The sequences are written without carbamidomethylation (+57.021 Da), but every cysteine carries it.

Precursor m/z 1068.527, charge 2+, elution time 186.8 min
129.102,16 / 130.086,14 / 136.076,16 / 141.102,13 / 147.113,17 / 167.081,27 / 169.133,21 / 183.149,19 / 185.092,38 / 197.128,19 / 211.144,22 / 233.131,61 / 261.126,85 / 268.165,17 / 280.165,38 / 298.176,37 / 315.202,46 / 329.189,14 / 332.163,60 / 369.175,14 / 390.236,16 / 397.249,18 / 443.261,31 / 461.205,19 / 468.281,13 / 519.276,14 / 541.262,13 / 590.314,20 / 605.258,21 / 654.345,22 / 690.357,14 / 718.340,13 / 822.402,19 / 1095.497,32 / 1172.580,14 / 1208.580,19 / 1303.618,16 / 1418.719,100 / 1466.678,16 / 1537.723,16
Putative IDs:
#1 M[Oxidation]LAESGLPIISADTMAEAATK (very high, 99%)
Chemical formula: C90H154N22O33S2; Cleavages seen: 12 of 20; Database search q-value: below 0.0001
Peaks accounted for: [(129.102, "y1-H2O"), (130.086, "y1-NH3"), (147.113, "y1"), (183.149, "int(LP-CO)"), (197.128, "b2-CH4SO"), (211.144, "int(LP)"), (233.131, "a2"), (261.126, "b2"), (268.165, "b3-CH4SO"), (332.163, "b3"), (390.236, "y4"), (461.205, "b4"), (519.276, "y5"), (541.262, "b6-CH4SO"), (590.314, "y6"), (605.258, "b6"), (654.345, "b7-CH4SO"), (718.340, "b7"), (822.402, "y8"), (1095.497, "y11"), (1208.580, "y12"), (1418.719, "y14")]

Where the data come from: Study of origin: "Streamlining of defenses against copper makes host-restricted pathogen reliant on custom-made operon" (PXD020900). Source organism: Bordetella bronchiseptica. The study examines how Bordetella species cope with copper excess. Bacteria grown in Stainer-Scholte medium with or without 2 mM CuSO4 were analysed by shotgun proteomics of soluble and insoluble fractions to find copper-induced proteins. Conditions of this sample: material: cells; medium: Stainer-Scholte medium. Digestion: trypsin. Instrument: Q Exactive.